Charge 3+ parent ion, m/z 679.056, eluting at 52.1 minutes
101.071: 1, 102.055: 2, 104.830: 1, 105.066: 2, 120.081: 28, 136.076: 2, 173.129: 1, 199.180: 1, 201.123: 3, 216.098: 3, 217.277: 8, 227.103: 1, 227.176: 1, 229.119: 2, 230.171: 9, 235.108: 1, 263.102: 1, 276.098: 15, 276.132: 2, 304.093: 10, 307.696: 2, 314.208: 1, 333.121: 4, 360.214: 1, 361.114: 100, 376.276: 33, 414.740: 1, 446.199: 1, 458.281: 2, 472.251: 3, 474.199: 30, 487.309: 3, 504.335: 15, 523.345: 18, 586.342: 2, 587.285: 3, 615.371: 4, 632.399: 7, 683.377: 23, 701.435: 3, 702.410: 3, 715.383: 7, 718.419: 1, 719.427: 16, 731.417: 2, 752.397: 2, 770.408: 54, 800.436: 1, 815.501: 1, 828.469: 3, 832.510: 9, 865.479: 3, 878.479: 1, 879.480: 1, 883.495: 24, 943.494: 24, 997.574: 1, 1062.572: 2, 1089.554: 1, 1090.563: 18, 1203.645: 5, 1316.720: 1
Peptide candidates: {"[TMT6plex]-LDQELDFILSQQK[TMT6plex]": "high, 99%"}
Chemical formula: C86[13C]8H153N19[15N]2O28
Calculated monoisotopic mass: 2034.1403 Da
Order taken from the database: L1-D2
Matched peaks: 376.276 (y1); 504.335 (y2); 632.399 (y3); 719.427 (y4); 360.214 (y4 2+); 832.510 (y5); 458.281 (b2); 586.342 (b3); 715.383 (b4); 828.469 (b5); 943.494 (b6); 1090.563 (b7); 1203.645 (b8); 1316.720 (b9); 487.309 (y2-NH3); 615.371 (y3-NH3); 1062.572 (a7); 314.208 (int(ILS)); 101.071 (immonium Q); 102.055 (immonium E); 120.081 (immonium F); 230.171 (intact tag)

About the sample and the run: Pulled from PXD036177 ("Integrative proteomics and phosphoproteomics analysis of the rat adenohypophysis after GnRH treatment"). The sample under study is from Rattus norvegicus. Sample conditions: material: adenohypophysis; multiplexed conditions: negative control and GnRH (gonadorelin) treated. The proteins were cleaved with trypsin. Instrument used: Q Exactive HF. Fragmentation used: HCD.